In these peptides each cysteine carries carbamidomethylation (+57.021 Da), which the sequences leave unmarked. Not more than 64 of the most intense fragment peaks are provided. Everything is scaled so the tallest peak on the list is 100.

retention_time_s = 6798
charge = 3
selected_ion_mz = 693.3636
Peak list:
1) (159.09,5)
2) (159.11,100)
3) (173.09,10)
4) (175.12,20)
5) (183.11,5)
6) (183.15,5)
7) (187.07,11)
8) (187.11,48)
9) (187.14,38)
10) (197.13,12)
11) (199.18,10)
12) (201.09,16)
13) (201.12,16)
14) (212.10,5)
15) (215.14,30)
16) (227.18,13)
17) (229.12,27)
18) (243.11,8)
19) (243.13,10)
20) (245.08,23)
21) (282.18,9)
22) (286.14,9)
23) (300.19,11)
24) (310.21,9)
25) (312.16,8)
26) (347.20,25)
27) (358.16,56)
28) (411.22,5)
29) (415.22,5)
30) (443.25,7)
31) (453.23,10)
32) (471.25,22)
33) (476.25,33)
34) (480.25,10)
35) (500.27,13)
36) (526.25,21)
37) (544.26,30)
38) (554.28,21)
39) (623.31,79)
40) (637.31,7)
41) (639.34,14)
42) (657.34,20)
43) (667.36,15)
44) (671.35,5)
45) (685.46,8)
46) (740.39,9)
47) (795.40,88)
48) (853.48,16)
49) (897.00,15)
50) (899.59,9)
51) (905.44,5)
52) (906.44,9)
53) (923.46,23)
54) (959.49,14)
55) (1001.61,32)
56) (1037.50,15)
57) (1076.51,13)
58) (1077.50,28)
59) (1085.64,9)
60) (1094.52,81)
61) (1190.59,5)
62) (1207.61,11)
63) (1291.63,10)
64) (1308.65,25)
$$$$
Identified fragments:
- 175.12: y(1) +R
- 347.20: y(3) +TA
- 476.25: y(4) +E
- 623.31: y(5) +F
- 312.16: y(5)(2+)
- 795.40: y(7) +TA
- 923.46: y(8) +Q
- 1037.50: y(9) +N
- 1094.52: y(10) +G
- 1207.61: y(11) +I
- 1308.65: y(12) +T
- 187.11: b(2) +SV
- 300.19: b(3) +I
- 415.22: b(4) +D
- 544.26: b(5) +E
- 657.34: b(6) +I
- 905.44: y(8)-H2O
- 906.44: y(8)-NH3
- 453.23: y(8)-H2O(2+)
- 1076.51: y(10)-H2O
- 1077.50: y(10)-NH3
- 1190.59: y(11)-NH3
- 1291.63: y(12)-NH3
- 282.18: b(3)-H2O
- 526.25: b(5)-H2O
- 639.34: b(6)-H2O
- 159.11: a(2)
- 173.09: int(TA)
- 187.14: int(IT-CO)
- 197.13: int(IT-H2O)
- 199.18: int(II-CO)
- 201.12: int(ID-CO)
- 215.14: int(IT)
- 227.18: int(II)
- 229.12: int(ID)
- 243.11: int(NQ)
- 243.13: int(EI)
- 245.08: int(DE)
- 358.16: int(IDE)
- 471.25: int(IDEI)
Hits: {"SVIDEIITIGNQTAFETAR": "firm"}
Molecular formula: C90H148N24O32
Calculated monoisotopic mass: 2077.0691 Da
Error: -0.1 ppm
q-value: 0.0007
Source protein: cysteine synthase (cysK, A0A3G8M5J6)
Stretches of unproven order: S1-V2, T13-A14, T17-A18

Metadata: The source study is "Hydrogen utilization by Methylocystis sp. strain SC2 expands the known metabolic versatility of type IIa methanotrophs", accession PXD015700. The biological material was derived from Methylocystis hydrogenophila. Recorded for this sample: strain: SC2; material: cells. Proteolytic enzyme: trypsin. The peptides were measured on Q Exactive.